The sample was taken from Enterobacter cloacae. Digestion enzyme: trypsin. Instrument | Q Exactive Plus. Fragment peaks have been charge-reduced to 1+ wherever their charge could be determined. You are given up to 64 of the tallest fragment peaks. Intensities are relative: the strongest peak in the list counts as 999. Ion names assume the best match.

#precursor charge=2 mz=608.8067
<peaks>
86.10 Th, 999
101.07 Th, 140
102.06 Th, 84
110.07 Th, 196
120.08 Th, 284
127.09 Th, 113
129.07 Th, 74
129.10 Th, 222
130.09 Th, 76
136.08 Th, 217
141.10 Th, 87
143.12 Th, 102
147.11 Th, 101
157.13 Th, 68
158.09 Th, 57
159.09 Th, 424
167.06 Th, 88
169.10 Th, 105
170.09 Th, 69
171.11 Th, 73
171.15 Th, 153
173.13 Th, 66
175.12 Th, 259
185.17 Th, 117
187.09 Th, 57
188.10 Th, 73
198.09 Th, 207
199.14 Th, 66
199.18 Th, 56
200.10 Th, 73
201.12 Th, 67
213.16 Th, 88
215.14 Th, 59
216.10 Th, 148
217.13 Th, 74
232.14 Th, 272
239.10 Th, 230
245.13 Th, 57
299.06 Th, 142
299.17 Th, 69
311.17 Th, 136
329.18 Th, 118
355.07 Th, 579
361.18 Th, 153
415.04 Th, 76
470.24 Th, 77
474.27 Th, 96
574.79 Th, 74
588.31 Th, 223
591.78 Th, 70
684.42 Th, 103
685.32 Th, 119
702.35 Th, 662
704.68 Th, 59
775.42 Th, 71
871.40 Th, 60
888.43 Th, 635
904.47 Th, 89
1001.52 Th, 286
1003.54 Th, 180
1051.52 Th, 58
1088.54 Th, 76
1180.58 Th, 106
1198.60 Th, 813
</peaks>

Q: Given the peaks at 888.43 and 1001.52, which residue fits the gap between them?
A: A difference of 113.09 is observed; it matches leucine or isoleucine (L/I), residue mass 113.08.

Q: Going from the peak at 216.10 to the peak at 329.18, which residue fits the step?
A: The residue mass of leucine or isoleucine (L/I) is 113.08, which matches the gap of 113.08.

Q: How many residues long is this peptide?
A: It contains 10 residues.

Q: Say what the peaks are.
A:
y1	175.12
y2	232.14
y3	361.18
y4	474.27
y5	588.31
y6	702.35
y7	888.43
y8	1001.52
b2	216.10
b3	329.18
y1-17	158.09
y6-17	685.32
y7-17	871.40
b2-18	198.09
b3-18	311.17
a1	101.07
a2	188.10
int(SL-28)	173.13
int(SL)	201.12
imm. L/I	86.10
imm. E	102.06
imm. W	159.09

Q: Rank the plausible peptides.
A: QSLWNNIEGR - secure, 99%

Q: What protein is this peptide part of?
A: Glucans biosynthesis protein D (mdoD, A0A330GHN1), residues 90 to 99.

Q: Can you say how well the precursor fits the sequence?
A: Using the theoretical m/z of 608.8071, one obtains an error of -0.6 ppm.

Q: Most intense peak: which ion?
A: The peak at m/z 86.10 belongs to imm. L/I, i.e. the immonium ion of leucine or isoleucine.